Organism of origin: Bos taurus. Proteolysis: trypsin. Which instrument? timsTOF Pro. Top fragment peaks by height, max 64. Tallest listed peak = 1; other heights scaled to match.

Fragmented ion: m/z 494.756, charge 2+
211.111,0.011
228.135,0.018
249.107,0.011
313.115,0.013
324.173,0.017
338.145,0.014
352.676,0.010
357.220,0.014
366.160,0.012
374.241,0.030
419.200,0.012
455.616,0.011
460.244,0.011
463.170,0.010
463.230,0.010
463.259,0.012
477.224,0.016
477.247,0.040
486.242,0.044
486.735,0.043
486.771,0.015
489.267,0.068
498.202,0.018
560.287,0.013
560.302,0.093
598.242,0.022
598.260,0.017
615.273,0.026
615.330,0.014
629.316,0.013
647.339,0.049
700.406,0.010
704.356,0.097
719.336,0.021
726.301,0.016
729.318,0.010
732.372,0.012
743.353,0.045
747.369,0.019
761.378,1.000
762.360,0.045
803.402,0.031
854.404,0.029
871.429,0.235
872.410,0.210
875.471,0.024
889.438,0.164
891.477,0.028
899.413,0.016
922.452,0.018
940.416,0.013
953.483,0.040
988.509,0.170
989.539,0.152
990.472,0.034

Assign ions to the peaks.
{"y3 +NLK": 374.241, "y4 +D": 489.267, "y5 +A": 560.302, "y6 +S": 647.339, "y6^2+": 324.173, "y7 +G": 704.356, "y7^2+": 352.676, "y8 +G": 761.378, "y9 +Q": 889.438, "b2 +VQ": 228.135, "b7": 615.273, "b8 +N": 729.318, "y3-NH3": 357.220, "y6-H2O": 629.316, "y9-H2O": 871.429, "y9-NH3": 872.410, "b2-NH3": 211.111, "b7-NH3": 598.242, "p-NH3^2+": 486.242, "p": 988.509}

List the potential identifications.
#1 VQGGSADNLK | 99%

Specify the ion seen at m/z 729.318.
The m/z 729.318 peak is b8, meaning the first 8 residues (VQGGSADN), charge 1+.

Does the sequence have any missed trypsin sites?
None were missed.

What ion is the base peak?
Identity of m/z 761.378: y8 - the last 8 residues (GGSADNLK), charge 1+.